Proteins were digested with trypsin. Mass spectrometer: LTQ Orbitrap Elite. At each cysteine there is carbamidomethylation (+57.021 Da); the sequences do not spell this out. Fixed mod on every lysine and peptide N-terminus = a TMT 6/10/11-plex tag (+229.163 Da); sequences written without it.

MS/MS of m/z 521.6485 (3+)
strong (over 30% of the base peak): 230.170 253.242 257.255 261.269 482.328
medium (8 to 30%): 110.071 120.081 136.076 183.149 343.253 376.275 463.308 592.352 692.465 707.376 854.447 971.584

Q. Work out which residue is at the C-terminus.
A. K = lysine.

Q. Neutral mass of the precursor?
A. (m/z − 1.00728) × 3 = 1561.924 Da.

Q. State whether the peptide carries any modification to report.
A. None.

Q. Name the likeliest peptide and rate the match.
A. IRPLFDESK
Confidence: secure

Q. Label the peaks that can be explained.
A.
- Imm-F, 120.081
- whole tag, 230.170
- b1, 343.253
- y1, 376.275
- y2, 463.308
- b2-NH3, 482.328
- y3, 592.352
- b4-NH3, 692.465
- y4, 707.376
- y5, 854.447
- b6, 971.584